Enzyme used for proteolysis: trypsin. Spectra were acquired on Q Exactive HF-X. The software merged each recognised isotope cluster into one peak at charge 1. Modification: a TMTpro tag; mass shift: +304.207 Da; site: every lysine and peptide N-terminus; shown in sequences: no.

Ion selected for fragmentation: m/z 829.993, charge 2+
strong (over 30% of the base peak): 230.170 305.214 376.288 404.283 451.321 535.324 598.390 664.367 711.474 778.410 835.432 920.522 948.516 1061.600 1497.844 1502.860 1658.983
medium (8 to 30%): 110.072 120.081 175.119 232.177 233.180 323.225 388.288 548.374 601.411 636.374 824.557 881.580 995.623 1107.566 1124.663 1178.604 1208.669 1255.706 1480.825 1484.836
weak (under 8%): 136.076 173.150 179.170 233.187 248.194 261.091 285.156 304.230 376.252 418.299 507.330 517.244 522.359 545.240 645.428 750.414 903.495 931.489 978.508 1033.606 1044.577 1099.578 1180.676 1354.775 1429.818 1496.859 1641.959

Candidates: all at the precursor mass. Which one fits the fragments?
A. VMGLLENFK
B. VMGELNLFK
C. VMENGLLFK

VMENGLLFK, candidate C.

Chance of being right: 99%
Fragment ions: 120.081 [immonium F] | 261.091 [internal ME] | 285.156 [internal NGL] | 305.214 [whole tag] | 376.288 [a1] | 404.283 [b1] | 451.321 [y1] | 507.330 [a2] | 535.324 [b2] | 598.390 [y2] | 636.374 [a3] | 664.367 [b3] | 711.474 [y3] | 750.414 [a4] | 778.410 [b4] | 824.557 [y4] | 835.432 [b5] | 881.580 [y5] | 920.522 [a6] | 931.489 [b6-NH3] | 948.516 [b6] | 995.623 [y6] | 1033.606 [a7] | 1044.577 [b7-NH3] | 1061.600 [b7] | 1124.663 [y7] | 1180.676 [a8] | 1208.669 [b8] | 1255.706 [y8] | 1658.983 [parent]